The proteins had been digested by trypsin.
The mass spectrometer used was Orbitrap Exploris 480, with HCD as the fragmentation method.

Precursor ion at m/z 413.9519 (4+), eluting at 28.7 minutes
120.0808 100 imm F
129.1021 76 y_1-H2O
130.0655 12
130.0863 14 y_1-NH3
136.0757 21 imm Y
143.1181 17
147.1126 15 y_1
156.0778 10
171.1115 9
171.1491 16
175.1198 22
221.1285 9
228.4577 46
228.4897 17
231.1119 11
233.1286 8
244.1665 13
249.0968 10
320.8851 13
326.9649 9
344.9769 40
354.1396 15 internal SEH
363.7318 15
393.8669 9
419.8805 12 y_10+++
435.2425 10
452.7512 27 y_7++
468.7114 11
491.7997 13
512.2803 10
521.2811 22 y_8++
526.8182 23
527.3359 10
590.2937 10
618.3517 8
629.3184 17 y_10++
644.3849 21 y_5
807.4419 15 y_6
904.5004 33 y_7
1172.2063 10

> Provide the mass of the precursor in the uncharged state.
1651.778 Da, which is the difference m/z − 1.00728 multiplied by 4.

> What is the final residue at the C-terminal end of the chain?
The residue is lysine (K).

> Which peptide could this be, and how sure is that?
- M(ox)TFSEHPYNNLRK [firm, 99%]

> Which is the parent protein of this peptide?
Cyclin-dependent kinase 11A (CDK11A, Q9UQ88), residues 662 to 674 (shared; other genes: 1).

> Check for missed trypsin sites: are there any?
The sequence shows 1: after R12.